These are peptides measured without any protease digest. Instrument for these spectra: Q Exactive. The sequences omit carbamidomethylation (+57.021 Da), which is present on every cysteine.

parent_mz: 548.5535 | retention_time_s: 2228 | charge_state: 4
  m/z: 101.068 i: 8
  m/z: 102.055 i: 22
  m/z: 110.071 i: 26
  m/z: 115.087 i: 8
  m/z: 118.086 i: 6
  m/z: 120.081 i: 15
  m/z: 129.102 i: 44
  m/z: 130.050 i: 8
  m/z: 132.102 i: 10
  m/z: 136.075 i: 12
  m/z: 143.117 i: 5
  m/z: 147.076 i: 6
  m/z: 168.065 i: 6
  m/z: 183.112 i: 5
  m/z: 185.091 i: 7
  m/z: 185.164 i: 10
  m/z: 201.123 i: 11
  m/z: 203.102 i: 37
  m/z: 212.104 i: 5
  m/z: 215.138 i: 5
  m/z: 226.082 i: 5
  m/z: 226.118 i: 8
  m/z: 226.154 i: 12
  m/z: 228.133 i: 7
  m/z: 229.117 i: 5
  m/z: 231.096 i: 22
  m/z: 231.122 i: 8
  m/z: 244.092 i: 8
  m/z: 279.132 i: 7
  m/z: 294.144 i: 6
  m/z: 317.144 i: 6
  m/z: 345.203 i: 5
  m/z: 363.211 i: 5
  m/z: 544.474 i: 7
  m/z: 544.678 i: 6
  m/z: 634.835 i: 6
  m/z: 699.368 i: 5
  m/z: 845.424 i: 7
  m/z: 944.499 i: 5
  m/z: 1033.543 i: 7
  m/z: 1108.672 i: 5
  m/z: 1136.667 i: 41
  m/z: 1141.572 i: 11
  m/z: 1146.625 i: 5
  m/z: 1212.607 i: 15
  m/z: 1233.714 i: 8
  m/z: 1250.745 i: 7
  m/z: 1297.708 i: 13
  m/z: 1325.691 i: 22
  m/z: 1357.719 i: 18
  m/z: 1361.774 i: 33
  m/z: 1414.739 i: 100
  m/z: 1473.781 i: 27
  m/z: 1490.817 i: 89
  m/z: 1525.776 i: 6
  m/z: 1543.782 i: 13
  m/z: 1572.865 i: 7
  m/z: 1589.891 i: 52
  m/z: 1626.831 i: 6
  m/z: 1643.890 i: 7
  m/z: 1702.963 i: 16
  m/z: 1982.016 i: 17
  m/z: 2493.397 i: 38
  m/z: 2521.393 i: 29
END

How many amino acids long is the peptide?
Peptide length = 19 residues.

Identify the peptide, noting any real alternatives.
PKHPIKHQGLPQEVLNENL
Estimated confidence: 95%

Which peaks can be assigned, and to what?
[(102.055, "imm. E"), (110.071, "imm. H"), (132.102, "y1"), (226.154, "b2"), (228.133, "y2-H2O"), (229.117, "y2-NH3"), (345.203, "b3-H2O"), (363.211, "b3"), (1108.672, "a10"), (1136.667, "b10"), (1233.714, "b11"), (1361.774, "b12"), (1473.781, "b13-NH3"), (1490.817, "b13"), (1572.865, "b14-NH3"), (1589.891, "b14"), (1702.963, "b15")]